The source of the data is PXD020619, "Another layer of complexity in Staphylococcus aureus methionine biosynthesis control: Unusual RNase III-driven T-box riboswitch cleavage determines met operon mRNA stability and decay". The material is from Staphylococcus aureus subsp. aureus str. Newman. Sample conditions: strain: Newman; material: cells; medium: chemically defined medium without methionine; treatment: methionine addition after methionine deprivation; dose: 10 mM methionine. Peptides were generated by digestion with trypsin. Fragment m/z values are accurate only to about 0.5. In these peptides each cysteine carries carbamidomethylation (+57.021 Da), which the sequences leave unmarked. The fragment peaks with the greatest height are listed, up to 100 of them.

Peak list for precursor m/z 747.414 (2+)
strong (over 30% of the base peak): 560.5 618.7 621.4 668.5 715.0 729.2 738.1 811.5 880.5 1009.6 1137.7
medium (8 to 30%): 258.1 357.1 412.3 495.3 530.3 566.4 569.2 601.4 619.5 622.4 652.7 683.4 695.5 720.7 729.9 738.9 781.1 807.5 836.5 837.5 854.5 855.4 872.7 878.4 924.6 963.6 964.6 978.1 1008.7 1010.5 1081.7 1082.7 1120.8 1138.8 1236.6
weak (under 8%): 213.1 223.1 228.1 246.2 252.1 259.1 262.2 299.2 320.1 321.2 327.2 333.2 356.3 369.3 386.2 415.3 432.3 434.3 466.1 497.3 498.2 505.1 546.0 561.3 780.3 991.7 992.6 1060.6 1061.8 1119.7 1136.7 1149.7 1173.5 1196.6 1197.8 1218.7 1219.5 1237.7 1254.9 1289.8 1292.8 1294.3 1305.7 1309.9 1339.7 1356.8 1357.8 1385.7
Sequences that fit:
- SAVVQEGQNFLK(+8)R(+10) - 99%
Chemical formula: C52[13C]12H106N14[15N]6O20
Calculated monoisotopic mass: 1492.8117 Da
Matched intensity: 43%
Protein match: 1-pyrroline-5-carboxylate dehydrogenase (rocA, A6QK44)
Precursor neutral mass: 1492.813 Da
Assignments: 321.2 is y2+, 434.3 is y3+, 695.5 is y5+, 412.3 is y6++, 880.5 is y7+, 1009.6 is y8+, 1137.7 is y9+, 569.2 is y9++, 1236.6 is y10+, 618.7 is y10++, 668.5 is y11++, 258.1 is b3+, 357.1 is b4+, 1060.6 is b10+, 1173.5 is b11+, 1309.9 is b12+, 991.7 is y8-H2O+, 992.6 is y8-NH3+, 1119.7 is y9-H2O+, 560.5 is y9-H2O++, 1218.7 is y10-H2O+, 1292.8 is b12-NH3+, 738.1 is precursor-H2O++, 1010.5 is y8+ M+1, 1138.8 is y9+ M+1, 1219.5 is y10-H2O+ M+1, 1237.7 is y10+ M+1